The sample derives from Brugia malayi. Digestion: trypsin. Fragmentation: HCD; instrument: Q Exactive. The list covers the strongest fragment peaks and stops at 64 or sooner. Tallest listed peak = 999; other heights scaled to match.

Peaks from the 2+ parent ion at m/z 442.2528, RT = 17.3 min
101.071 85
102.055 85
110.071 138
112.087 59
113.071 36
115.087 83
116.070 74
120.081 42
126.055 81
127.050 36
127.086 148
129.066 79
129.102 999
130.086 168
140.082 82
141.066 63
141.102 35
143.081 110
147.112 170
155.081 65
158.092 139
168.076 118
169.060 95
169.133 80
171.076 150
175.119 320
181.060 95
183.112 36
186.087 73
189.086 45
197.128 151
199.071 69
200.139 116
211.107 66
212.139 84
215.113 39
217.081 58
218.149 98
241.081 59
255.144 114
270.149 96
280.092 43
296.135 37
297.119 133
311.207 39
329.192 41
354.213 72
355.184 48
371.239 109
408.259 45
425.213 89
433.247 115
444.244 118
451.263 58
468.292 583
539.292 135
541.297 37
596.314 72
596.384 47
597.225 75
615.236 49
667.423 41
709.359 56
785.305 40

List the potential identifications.
* ESAKPPVR (high, 99%)

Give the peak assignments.
y1 (175.119) | y3 (371.239) | y4 (468.292) | y5 (596.384) | y6 (667.423) | b2 (217.081) | y1-17 (158.092) | y3-17 (354.213) | y4-17 (451.263) | b2-18 (199.071) | a1 (102.055) | a2 (189.086) | precursor-18^2+ (433.247) | imm. R-17 (112.087)

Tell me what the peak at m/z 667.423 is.
The ion y6 accounts for m/z 667.423: the last 6 residues (AKPPVR), charge 1+.

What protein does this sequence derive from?
BMA-HMG-1.2 (bma-hmg-1.2, A0A0J9Y0V3), residues 3 to 10.

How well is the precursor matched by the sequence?
The calculated m/z is 442.2534, so the error is -1.4 ppm.

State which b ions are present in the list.
b2.